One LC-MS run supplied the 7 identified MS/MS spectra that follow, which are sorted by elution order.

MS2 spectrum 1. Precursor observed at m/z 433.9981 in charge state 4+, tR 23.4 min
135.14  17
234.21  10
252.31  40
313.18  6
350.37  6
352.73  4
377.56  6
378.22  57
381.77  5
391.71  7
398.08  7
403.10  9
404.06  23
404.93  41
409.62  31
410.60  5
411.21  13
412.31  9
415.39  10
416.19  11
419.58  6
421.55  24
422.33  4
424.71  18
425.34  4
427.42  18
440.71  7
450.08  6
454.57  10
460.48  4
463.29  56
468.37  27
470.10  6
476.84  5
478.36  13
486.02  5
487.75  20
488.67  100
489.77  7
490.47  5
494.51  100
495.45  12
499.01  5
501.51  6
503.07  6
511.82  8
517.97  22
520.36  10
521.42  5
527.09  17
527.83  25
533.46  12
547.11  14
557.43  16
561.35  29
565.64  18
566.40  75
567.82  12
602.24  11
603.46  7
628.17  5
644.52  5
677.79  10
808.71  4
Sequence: HNSEK[Label:13C(6)]PPEPVK[Label:13C(6)]PEVK[Label:13C(6)]
Estimated confidence: 99%
Source protein: Cysteine and histidine-rich domain-containing protein 1 (Chordc1, Q9D1P4)
Location: 64-78
Identified fragments: 478.36 = y4, 808.71 = y7, 404.93 = y7^2, 517.97 = y9^2, 566.40 = y10^2, 378.22 = y10^3, 468.37 = b4, 602.24 = b5, 350.37 = b6^2, 463.29 = b8^2, 511.82 = b9^2, 561.35 = b10^2, 454.57 = b8-H2O^2, 234.21 = b2-H2O or y2-H2O, 252.31 = y2 or b2

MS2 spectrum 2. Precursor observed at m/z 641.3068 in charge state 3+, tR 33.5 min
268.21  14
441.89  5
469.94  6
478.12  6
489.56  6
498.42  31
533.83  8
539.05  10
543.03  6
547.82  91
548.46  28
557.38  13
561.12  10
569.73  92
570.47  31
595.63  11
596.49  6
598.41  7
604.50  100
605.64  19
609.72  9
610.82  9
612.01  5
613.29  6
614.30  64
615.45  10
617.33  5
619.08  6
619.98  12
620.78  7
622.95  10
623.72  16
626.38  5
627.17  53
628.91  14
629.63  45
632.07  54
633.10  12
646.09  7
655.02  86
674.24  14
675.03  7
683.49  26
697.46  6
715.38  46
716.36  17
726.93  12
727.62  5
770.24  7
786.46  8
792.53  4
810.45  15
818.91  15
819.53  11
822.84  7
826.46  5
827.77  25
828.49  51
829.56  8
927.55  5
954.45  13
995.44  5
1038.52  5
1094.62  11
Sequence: YNHSHDQLVLTGSSDSR[Label:13C(6)]
Estimated confidence: 99%
Source protein: EARP and GARP complex-interacting protein 1 (Eipr1, Q8K0G5)
Location: 280-296
Identified fragments: 268.21 = y2, 557.38 = y5, 614.30 = y6, 715.38 = y7, 828.49 = y8, 927.55 = y9, 441.89 = b7^2, 995.44 = b8, 498.42 = b8^2, 1094.62 = b9, 547.82 = b9^2, 604.50 = b10^2, 655.02 = b11^2, 683.49 = b12^2, 726.93 = b13^2, 827.77 = b15^2, 697.46 = y7-H2O, 810.45 = y8-H2O, 818.91 = b15-H2O^2, 615.45 = y6+i, 716.36 = y7+i, 829.56 = y8+i

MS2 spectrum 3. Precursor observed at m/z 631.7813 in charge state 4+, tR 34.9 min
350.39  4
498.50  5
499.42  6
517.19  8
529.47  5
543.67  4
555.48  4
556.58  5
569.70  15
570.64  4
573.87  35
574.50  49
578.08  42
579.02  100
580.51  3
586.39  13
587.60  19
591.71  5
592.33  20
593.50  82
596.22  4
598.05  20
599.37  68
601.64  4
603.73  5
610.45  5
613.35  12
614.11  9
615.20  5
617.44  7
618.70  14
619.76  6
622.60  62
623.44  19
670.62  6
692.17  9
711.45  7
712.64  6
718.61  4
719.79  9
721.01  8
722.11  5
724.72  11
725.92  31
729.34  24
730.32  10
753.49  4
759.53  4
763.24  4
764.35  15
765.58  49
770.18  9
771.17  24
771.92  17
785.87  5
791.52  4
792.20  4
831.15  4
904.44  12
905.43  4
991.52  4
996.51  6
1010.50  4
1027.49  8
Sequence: LVHTYDEHSEQVNC[Carbamidomethyl]C[Carbamidomethyl]HFTNK[Label:13C(6)]
Estimated confidence: 99%
Source protein: Apoptotic protease-activating factor 1 (Apaf1, O88879)
Location: 691-710
Identified fragments: 765.58 = y12^2, 599.37 = y14^3, 692.17 = y16^3, 725.92 = y17^3, 729.34 = b6, 586.39 = a5, 593.50 = y9^2 or y14-H2O^3, 719.79 = b12^2 or b17^3, 730.32 = b6+i

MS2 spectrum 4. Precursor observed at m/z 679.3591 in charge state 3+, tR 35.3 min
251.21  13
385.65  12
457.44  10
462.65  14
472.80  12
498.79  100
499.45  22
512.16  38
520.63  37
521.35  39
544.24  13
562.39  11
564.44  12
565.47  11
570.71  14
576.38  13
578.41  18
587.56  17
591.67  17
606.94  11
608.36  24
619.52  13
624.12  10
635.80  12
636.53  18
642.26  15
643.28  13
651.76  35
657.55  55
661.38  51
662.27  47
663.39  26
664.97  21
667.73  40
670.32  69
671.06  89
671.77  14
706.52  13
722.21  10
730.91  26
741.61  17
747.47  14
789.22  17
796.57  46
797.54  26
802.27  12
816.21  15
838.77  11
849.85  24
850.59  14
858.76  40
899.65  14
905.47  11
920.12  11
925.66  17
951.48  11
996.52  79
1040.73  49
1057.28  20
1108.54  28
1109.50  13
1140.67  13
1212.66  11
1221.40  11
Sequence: HAPPPAAVNGQPPPEPSAPAK[Label:13C(6)]
Estimated confidence: 90%
Source protein: La-related protein 1 (Larp1, Q6ZQ58)
Location: 105-125
Identified fragments: 576.38 = y6, 802.27 = y8, 899.65 = y9, 996.52 = y10, 498.79 = y10^2, 591.67 = y12^2, 642.26 = b7, 1040.73 = b11, 520.63 = b11^2, 730.91 = b15^2, 858.76 = b18^2, 657.55 = b14-H2O^2

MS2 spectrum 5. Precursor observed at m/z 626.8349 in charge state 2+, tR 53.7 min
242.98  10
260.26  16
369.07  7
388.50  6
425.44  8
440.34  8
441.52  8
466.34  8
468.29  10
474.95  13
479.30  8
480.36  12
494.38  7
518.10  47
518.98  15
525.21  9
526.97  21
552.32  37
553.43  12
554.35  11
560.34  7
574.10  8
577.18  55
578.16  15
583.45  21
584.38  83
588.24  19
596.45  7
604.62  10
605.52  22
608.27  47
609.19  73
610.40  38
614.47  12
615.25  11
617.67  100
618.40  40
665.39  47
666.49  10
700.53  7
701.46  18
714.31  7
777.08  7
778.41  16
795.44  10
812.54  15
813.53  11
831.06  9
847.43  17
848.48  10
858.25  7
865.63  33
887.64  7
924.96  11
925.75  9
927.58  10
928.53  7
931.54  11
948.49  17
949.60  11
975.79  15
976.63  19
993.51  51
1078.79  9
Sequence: VC[Carbamidomethyl]QSLINLDGK[Label:13C(6)]
Estimated confidence: 99%
Source protein: Type 2 phosphatidylinositol 4,5-bisphosphate 4-phosphatase (Pip4p2, Q9CZX7)
Location: 60-70
Identified fragments: 552.32 = y5, 665.39 = y6, 778.41 = y7, 865.63 = y8, 993.51 = y9, 577.18 = y10^2, 260.26 = b2, 588.24 = b5, 701.46 = b6, 847.43 = y8-H2O, 976.63 = y9-NH3, 560.34 = a5, 617.67 = p-H2O^2, 553.43 = y5+i, 666.49 = y6+i, 848.48 = y8-H2O+i

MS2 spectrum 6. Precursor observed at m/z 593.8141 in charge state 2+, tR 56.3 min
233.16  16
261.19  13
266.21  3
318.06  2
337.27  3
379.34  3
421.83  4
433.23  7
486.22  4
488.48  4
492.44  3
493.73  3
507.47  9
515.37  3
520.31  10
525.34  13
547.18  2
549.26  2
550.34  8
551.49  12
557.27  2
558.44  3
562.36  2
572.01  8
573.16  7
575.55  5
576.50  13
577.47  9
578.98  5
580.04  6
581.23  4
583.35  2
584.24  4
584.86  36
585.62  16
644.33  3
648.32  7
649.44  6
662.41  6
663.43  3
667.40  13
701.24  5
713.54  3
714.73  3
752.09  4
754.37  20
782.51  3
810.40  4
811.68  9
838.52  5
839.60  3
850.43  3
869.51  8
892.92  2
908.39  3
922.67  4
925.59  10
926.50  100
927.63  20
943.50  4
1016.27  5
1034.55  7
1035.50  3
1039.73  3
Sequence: FLGDSAAGMAIK[Label:13C(6)]
Estimated confidence: 99%
Source protein: Hypoxia up-regulated protein 1 (Hyou1, Q9JKR6)
Location: 80-91
Identified fragments: 266.21 = y2, 337.27 = y3, 525.34 = y5, 667.40 = y7, 754.37 = y8, 869.51 = y9, 926.50 = y10, 261.19 = b2, 433.23 = b4, 520.31 = b5, 662.41 = b7, 850.43 = b9, 1034.55 = b11, 507.47 = y5-H2O, 908.39 = y10-H2O, 644.33 = b7-H2O, 233.16 = a2, 584.86 = p-H2O^2, 663.43 = b7+i, 927.63 = y10+i, 1035.50 = b11+i

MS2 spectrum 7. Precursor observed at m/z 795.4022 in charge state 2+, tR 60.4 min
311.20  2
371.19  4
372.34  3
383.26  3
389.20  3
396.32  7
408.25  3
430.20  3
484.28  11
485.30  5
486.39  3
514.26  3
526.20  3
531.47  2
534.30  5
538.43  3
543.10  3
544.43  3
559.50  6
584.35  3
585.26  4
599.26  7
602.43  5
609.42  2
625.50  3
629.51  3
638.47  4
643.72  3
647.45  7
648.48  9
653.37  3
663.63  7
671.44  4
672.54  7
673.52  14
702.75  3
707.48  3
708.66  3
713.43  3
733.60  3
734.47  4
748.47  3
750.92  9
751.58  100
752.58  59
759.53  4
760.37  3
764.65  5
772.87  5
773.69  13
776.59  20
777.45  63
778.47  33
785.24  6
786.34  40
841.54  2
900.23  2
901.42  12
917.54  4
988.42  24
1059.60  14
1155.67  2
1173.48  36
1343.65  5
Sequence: FVGINASDINYSAGR[Label:13C(6)]
Estimated confidence: 99%
Source protein: Prostaglandin reductase-3 (Ptgr3, Q8BGC4)
Location: 71-85
Identified fragments: 396.32 = y4, 559.50 = y5, 673.52 = y6, 901.42 = y8, 988.42 = y9, 1059.60 = y10, 1173.48 = y11, 1343.65 = y13, 531.47 = b5, 602.43 = b6, 917.54 = b9, 1155.67 = y11-H2O, 514.26 = b5-NH3, 584.35 = b6-H2O, 585.26 = b6-NH3, 671.44 = b7-H2O, 776.59 = a8

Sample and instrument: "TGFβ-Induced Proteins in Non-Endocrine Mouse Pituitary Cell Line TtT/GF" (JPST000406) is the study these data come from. Sample organism: Mus musculus. Sample conditions: strain: TtT/GF; material: cultured cells; silac mix: vehicle (light) and TGFβ (heavy); fraction: fraction 12. The sample was digested using trypsin. Run on LTQ Orbitrap. Fragment m/z values are accurate only to about 0.5.